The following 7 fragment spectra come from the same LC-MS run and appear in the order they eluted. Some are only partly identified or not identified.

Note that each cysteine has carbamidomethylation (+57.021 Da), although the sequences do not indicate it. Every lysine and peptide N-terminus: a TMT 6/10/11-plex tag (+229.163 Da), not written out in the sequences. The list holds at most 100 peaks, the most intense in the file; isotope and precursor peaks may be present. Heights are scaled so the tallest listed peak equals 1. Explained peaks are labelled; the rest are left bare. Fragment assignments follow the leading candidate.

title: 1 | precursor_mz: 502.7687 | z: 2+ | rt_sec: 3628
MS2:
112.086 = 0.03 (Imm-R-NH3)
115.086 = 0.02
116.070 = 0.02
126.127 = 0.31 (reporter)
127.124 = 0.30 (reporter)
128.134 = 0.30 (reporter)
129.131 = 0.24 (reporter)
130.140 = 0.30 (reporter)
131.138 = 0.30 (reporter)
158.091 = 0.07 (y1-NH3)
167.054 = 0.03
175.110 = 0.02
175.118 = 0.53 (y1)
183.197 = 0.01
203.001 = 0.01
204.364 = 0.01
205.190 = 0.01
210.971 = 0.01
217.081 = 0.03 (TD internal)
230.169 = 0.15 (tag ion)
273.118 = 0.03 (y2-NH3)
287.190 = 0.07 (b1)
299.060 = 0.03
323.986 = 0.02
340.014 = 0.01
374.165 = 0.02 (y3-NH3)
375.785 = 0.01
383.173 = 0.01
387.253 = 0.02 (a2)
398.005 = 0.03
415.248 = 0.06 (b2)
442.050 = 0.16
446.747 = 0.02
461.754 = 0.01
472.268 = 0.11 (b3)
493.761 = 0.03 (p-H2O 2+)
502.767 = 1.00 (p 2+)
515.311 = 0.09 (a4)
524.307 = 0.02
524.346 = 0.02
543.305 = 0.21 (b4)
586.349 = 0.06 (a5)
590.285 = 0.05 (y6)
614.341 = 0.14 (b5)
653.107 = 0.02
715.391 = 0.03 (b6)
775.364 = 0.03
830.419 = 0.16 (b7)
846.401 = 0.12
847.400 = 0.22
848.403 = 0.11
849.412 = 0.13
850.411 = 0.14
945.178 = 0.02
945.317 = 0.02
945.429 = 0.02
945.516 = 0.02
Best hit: GQGAATDR (confidence 90%)

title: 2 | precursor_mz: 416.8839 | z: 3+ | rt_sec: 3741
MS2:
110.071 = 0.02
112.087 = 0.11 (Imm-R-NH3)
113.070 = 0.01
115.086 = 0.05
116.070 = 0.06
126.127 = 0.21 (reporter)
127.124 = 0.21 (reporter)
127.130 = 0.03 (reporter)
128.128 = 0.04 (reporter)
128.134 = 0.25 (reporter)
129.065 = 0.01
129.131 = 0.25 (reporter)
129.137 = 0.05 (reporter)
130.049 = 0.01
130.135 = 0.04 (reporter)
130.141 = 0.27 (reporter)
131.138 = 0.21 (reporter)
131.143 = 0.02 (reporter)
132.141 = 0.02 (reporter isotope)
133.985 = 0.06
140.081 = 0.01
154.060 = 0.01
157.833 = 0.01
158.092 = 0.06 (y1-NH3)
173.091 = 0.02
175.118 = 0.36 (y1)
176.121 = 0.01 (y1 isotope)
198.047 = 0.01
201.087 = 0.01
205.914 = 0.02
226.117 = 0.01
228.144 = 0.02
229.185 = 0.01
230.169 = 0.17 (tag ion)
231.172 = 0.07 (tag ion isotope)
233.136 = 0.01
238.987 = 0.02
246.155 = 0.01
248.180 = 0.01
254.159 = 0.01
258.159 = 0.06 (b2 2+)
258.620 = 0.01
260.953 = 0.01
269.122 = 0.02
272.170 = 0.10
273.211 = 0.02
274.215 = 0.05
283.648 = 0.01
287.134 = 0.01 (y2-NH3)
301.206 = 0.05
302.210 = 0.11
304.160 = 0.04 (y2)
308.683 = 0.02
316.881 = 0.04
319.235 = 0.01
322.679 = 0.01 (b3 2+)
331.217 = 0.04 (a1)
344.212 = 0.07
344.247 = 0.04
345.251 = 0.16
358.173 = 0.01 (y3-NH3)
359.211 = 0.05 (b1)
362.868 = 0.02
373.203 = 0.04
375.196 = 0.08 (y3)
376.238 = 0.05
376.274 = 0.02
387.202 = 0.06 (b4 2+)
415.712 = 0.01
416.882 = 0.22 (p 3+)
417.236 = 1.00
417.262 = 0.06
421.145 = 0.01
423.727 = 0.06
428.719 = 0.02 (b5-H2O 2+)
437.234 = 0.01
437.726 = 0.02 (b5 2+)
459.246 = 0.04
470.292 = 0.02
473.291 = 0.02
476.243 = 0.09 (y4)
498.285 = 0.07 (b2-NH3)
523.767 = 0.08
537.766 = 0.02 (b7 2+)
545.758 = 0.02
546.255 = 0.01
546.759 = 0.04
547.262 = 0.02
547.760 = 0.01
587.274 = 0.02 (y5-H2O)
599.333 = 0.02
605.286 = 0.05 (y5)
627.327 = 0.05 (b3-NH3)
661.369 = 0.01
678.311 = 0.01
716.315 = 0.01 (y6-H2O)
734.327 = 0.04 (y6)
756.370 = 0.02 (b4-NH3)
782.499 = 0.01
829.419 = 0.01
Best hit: EREETAER (confidence 98%)

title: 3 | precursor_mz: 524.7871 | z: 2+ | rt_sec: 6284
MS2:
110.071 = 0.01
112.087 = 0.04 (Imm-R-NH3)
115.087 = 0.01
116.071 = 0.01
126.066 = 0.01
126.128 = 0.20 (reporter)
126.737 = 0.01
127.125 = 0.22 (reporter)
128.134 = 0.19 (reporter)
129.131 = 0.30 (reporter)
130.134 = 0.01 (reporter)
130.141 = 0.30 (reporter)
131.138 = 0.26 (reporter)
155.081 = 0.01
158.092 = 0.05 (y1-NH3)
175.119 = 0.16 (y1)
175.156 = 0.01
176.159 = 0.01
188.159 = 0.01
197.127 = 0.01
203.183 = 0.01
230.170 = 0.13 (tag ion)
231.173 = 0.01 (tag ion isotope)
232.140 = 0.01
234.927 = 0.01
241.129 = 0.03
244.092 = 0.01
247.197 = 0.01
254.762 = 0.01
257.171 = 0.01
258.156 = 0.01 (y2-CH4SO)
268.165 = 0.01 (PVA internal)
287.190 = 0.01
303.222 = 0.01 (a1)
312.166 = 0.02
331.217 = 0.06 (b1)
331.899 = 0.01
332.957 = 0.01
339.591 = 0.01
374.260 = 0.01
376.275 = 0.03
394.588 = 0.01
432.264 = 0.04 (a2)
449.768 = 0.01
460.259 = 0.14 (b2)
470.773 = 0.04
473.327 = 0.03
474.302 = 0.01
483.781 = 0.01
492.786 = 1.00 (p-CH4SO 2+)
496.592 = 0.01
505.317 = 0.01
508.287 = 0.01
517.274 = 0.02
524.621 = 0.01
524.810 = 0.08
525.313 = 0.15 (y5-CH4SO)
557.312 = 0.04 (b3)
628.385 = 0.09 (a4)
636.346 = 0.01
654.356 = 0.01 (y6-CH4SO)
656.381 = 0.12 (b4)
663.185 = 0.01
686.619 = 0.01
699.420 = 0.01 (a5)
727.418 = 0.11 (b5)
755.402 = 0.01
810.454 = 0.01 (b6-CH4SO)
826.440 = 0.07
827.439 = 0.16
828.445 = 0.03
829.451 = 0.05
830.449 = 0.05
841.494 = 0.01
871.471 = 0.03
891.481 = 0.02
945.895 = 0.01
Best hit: TEPVAM(+15.99)R (confidence 90%)

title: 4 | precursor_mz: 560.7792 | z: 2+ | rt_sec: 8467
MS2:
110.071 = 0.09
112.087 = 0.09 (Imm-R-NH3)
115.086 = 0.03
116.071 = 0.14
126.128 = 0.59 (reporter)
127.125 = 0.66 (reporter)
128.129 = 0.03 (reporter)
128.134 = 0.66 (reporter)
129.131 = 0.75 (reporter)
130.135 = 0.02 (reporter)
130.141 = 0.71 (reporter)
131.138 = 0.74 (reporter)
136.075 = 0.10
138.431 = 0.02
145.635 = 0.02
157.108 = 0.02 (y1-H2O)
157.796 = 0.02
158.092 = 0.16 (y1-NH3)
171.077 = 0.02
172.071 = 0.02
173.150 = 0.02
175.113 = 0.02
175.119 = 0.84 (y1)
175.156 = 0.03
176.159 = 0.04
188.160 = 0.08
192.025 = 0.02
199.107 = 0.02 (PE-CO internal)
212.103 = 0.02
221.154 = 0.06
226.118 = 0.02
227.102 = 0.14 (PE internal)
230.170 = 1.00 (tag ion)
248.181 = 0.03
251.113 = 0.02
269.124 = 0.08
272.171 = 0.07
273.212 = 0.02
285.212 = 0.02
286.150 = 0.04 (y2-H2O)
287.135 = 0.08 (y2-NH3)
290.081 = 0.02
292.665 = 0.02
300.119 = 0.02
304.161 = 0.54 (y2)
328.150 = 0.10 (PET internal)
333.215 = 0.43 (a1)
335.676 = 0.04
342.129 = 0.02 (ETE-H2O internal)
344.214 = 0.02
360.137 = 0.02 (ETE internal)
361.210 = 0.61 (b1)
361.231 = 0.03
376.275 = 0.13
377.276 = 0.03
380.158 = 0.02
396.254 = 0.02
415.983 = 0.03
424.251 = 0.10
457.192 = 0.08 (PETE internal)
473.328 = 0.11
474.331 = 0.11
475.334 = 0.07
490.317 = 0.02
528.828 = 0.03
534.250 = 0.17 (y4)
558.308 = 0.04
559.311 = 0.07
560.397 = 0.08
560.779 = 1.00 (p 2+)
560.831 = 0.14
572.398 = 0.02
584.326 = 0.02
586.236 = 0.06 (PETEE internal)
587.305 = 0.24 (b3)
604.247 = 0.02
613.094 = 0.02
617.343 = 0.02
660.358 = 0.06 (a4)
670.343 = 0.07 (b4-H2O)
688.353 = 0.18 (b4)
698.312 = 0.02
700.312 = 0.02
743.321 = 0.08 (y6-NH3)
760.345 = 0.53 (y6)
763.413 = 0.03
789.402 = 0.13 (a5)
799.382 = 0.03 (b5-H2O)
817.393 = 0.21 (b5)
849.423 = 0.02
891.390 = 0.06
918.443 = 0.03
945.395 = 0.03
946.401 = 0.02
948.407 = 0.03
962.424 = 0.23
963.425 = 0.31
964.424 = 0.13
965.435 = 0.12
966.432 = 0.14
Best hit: MPETEER (confidence 45%)

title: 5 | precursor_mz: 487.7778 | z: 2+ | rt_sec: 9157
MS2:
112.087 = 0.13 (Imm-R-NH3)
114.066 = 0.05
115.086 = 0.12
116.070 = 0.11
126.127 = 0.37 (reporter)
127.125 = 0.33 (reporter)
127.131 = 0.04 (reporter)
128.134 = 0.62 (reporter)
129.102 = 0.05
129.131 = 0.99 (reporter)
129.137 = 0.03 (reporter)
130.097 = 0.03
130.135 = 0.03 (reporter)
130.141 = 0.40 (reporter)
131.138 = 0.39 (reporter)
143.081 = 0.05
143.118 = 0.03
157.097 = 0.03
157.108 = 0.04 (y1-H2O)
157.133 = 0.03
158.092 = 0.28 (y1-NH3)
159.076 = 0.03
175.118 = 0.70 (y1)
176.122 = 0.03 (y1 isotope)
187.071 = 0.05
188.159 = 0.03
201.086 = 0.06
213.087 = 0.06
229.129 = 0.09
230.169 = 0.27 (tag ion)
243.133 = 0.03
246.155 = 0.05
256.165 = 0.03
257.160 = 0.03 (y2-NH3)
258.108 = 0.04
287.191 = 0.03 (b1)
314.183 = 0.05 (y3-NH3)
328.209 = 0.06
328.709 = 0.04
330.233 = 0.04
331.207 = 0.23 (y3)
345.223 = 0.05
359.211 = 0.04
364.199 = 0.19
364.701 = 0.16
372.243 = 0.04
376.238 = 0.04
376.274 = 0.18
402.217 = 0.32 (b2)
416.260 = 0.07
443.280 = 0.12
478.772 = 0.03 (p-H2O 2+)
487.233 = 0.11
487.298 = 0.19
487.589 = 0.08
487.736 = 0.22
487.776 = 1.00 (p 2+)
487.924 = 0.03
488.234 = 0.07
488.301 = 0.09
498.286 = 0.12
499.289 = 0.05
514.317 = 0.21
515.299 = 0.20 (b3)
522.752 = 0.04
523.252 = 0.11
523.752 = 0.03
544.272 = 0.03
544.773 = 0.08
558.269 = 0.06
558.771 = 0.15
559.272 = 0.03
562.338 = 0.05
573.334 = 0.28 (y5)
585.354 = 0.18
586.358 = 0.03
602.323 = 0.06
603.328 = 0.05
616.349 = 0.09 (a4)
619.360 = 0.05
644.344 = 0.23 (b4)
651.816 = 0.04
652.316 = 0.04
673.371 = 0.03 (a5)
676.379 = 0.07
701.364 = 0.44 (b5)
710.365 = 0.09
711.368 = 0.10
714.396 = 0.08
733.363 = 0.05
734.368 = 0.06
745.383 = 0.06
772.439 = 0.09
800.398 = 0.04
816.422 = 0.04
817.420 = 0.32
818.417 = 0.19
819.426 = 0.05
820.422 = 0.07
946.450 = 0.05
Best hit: GDLEGVR (confidence 85%)
Probable second peptide in the scan: ERPDMDAAVAR/3 at m/z 487.26, with y2 246.16, y3 345.22, y4 416.26, y5 487.30, y6 602.32, y7 733.36

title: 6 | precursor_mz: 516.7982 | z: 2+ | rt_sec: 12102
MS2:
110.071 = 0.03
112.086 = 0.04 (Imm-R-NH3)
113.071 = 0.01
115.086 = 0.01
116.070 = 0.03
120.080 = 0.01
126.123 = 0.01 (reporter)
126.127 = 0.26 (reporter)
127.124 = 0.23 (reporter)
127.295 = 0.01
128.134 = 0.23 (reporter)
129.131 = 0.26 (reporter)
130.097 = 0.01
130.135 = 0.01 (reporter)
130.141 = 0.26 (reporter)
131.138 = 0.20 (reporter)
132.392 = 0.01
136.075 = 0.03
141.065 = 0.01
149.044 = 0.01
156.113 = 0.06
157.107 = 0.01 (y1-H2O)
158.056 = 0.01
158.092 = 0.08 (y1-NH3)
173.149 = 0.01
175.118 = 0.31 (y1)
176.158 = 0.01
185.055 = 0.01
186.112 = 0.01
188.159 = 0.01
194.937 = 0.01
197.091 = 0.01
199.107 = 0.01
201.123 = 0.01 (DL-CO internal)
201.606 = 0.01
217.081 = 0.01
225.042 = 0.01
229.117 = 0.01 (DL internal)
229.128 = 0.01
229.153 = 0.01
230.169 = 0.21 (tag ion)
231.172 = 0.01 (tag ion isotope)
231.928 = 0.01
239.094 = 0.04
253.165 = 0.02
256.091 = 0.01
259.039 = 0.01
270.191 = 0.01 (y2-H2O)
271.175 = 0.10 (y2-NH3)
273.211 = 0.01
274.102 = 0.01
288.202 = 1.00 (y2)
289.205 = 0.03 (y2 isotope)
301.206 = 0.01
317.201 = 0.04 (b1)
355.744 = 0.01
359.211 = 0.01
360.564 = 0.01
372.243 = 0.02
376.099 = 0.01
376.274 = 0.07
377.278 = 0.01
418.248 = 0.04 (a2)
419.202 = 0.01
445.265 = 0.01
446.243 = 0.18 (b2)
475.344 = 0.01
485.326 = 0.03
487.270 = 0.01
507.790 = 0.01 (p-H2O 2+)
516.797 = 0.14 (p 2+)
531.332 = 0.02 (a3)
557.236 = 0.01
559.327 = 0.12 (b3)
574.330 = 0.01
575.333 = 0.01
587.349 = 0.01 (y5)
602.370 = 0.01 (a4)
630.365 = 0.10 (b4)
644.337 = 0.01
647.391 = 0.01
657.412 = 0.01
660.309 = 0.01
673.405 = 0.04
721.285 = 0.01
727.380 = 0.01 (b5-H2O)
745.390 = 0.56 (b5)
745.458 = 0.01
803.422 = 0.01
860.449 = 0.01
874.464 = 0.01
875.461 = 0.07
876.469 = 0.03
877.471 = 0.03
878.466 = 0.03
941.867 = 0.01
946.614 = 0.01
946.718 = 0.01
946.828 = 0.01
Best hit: SELADLR (confidence 80%)

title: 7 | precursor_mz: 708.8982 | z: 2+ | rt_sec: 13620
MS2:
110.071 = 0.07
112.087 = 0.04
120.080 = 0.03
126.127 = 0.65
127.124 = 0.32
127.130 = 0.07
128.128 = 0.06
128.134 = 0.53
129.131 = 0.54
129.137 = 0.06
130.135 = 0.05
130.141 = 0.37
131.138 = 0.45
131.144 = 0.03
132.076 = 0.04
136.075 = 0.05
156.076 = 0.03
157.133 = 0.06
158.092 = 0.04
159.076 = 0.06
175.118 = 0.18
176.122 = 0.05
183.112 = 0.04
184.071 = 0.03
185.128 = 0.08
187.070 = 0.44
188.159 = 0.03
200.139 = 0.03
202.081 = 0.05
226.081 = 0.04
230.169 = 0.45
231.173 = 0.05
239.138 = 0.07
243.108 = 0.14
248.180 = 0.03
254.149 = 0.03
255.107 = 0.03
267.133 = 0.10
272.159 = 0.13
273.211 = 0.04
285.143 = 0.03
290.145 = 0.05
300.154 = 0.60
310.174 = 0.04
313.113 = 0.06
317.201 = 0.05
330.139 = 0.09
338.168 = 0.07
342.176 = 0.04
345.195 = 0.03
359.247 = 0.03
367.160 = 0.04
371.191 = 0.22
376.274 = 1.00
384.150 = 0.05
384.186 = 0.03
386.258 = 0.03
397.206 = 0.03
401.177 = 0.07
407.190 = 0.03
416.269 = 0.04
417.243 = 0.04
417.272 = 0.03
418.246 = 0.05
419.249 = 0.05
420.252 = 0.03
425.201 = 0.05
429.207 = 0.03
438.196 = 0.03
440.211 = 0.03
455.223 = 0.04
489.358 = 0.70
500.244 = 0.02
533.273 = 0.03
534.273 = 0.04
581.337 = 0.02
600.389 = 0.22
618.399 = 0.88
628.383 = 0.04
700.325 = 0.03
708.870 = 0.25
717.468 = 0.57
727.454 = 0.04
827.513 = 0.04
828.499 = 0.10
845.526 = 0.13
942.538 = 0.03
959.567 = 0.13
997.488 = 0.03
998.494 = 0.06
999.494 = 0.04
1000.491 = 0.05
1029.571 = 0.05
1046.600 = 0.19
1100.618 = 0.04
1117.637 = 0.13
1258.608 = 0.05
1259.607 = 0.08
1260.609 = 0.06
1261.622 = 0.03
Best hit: unidentified

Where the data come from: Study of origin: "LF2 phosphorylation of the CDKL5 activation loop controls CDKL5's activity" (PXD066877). Sample species: Chlamydomonas reinhardtii. The sample: method: TMT 6-plex, Q Exactive Plus. The digesting enzyme was trypsin. The fragments were produced by HCD.